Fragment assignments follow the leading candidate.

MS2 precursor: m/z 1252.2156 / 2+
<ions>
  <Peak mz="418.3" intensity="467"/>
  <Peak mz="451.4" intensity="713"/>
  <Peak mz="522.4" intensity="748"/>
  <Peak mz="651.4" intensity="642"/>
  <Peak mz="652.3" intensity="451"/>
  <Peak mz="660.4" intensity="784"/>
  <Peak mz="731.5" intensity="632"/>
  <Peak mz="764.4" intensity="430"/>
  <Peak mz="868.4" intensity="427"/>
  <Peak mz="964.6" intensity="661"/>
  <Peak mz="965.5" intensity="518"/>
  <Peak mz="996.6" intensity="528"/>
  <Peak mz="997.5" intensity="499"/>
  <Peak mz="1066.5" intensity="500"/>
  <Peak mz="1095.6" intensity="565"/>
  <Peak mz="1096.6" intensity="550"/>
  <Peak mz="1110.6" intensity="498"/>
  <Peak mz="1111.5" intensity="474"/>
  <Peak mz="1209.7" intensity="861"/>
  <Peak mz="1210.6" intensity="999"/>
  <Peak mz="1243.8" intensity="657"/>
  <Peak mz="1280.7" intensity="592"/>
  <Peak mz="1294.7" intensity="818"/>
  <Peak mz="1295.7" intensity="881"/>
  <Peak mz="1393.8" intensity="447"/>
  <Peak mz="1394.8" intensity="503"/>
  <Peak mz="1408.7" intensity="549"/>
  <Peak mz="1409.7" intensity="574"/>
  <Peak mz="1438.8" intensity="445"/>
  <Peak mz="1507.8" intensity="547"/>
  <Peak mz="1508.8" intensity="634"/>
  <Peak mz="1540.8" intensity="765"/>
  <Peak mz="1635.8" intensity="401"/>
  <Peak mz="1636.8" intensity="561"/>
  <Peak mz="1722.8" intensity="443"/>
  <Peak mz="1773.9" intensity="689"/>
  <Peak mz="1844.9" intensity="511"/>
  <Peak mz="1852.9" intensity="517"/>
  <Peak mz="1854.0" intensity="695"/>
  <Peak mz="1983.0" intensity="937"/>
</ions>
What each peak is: 418.3 b1, 451.4 y1, 522.4 y2, 651.4 y3, 660.4 b3, 731.5 b4, 764.4 y4, 868.4 b5, 964.6 y6, 965.5 y6 iso1, 996.6 b6, 1095.6 y7, 1110.6 b7, 1209.7 b8, 1280.7 b9, 1294.7 y9, 1393.8 y10, 1408.7 b10, 1409.7 b10 iso1, 1507.8 y11, 1508.8 y11 iso1, 1635.8 y12, 1852.9 b14, 1854.0 b14 iso1
Leading candidate: (+304.21)-ILEAHQNVAQMSLIEAK(+304.21), confident
Mods: a TMTpro tag on the N-terminus and a TMTpro tag on K17
Molecular formula: C98[13C]14H189N25[15N]4O32S
Mass error: +1.6 ppm
Backbone bonds with an ion: 14 of 16
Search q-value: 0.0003
Protein's organism: Homo sapiens
Measured neutral mass: 2502.417 Da

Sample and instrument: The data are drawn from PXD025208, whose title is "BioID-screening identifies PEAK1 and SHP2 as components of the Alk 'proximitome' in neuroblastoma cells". The sample was obtained from Homo sapiens. Sample details: strain: neuroblastoma cell line expressing inducible ALK-BirA*; material: cells; extract: streptavidin pull-down of biotinylated proteins. The digesting enzyme was trypsin. Fragmentation by CID; spectra measured on Orbitrap Fusion Lumos. The fragment scans are low resolution (about ±0.5 m/z).